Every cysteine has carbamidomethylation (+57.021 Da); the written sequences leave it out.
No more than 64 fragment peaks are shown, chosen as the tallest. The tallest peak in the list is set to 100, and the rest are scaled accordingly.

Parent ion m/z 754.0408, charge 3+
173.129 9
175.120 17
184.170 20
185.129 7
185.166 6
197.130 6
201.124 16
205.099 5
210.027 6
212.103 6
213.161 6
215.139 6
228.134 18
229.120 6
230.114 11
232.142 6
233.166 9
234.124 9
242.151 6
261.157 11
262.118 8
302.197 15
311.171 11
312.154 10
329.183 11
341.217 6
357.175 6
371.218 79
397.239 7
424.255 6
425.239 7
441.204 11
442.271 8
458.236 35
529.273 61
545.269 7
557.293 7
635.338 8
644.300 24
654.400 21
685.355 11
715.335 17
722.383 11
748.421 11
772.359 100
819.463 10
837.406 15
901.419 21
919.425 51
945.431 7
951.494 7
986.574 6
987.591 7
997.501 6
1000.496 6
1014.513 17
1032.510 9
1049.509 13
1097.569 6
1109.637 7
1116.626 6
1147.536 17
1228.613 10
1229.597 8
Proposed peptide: INLSEQTDLVDLFGADAPGER [99%]
Modifications: none | Calculated mass: 2259.1019 Da | Matched intensity: 57% | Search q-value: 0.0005 | Source protein: Midasin (MDN1, Q12019) | Protein positions: 1771-1791 | Protein's organism: Saccharomyces cerevisiae | Observed mass: 2259.101 Da | Stretches of unproven order: I1-N2, S4-E5, T7-D8, P18-E20
Assigned peaks:
173.129 9 int. LS-CO
175.120 17 y1
184.170 20 n/a
185.129 7 n/a
185.166 6 int. LV-CO
197.130 6 n/a
201.124 16 int. LS
205.099 5 int. FG
210.027 6 n/a
212.103 6 int. QT-H2O
213.161 6 int. LV
215.139 6 n/a
228.134 18 b2
229.120 6 int. DL
230.114 11 int. QT
232.142 6 n/a
233.166 9 int. LF-CO
234.124 9 n/a
242.151 6 n/a
261.157 11 int. LF
262.118 8 n/a
302.197 15 n/a
311.171 11 n/a
312.154 10 n/a
329.183 11 n/a
341.217 6 b3
357.175 6 n/a
371.218 79 n/a
397.239 7 n/a
424.255 6 n/a
425.239 7 n/a
441.204 11 y4-NH3
442.271 8 n/a
458.236 35 y4
529.273 61 y5
545.269 7 n/a
557.293 7 b5
635.338 8 n/a
644.300 24 y6
654.400 21 n/a
685.355 11 b6
715.335 17 y7
722.383 11 n/a
748.421 11 n/a
772.359 100 y8
819.463 10 n/a
837.406 15 n/a
901.419 21 b8
919.425 51 y9
945.431 7 n/a
951.494 7 n/a
986.574 6 n/a
987.591 7 n/a
997.501 6 n/a
1000.496 6 n/a
1014.513 17 b9
1032.510 9 y10
1049.509 13 n/a
1097.569 6 n/a
1109.637 7 n/a
1116.626 6 n/a
1147.536 17 y11
1228.613 10 b11
1229.597 8 n/a

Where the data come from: Organisms in this study: Chlamydomonas reinhardtii and Saccharomyces cerevisiae. Sample details: material: cell lysate; medium: full medium with 2% glucose; extract: GFP-Trap co-immunoprecipitation, on-bead tryptic digest. Protein cleavage by trypsin. Tandem mass spectra were obtained on Q Exactive HF. Fragments with a clear isotope pattern were recalculated as singly charged ions.